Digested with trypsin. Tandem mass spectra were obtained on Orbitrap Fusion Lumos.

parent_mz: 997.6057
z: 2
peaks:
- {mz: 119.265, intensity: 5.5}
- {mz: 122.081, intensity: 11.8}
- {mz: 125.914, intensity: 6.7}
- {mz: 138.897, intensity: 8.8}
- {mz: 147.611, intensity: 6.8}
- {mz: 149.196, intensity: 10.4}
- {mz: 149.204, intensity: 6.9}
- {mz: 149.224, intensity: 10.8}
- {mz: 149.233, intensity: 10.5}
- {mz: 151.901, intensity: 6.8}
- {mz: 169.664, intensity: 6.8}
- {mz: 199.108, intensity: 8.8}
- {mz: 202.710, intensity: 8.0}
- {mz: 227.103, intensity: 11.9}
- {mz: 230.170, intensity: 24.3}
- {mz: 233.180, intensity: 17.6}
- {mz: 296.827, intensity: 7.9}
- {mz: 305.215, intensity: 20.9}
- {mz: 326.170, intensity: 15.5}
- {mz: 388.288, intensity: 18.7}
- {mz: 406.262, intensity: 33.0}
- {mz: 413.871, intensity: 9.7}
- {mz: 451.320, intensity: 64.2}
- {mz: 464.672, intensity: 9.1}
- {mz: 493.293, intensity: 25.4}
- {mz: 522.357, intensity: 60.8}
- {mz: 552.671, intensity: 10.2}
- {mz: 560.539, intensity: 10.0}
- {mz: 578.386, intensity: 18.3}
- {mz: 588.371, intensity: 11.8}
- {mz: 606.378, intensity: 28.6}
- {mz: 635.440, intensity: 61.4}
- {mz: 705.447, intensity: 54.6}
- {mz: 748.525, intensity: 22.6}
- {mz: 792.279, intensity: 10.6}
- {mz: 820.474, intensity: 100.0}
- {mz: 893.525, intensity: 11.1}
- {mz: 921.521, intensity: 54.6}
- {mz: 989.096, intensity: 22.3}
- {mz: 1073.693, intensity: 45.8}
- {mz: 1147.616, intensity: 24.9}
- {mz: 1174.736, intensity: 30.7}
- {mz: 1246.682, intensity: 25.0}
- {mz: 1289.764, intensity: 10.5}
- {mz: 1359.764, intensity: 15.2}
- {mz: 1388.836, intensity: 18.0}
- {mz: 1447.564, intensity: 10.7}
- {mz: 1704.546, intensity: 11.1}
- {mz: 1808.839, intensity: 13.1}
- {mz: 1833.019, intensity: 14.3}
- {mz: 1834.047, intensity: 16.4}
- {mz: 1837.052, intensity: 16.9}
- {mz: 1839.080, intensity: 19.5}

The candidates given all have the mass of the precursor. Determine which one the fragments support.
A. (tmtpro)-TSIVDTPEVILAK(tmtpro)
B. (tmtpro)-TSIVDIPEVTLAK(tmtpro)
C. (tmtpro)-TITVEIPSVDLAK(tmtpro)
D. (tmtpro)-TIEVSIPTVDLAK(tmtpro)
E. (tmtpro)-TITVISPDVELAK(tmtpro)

A, sequence (tmtpro)-TSIVDTPEVILAK(tmtpro). Ion types: b and y; matched: 17 for A, 12 for B, 5 for C, 5 for D and 5 for E.

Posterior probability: 99%
Annotated peaks: int. TP (199.108); int. PE (227.103); cleaved tag (305.215); int. PEV (326.170); b1 (406.262); y1 (451.320); b2 (493.293); y2 (522.357); a3 (578.386); b3-18 (588.371); b3 (606.378); y3 (635.440); b4 (705.447); y4 (748.525); b5 (820.474); a6 (893.525); b6 (921.521); prec-17^2+ (989.096); y7 (1073.693); b8 (1147.616); y8 (1174.736); b9 (1246.682); y9 (1289.764); b10 (1359.764); y10 (1388.836)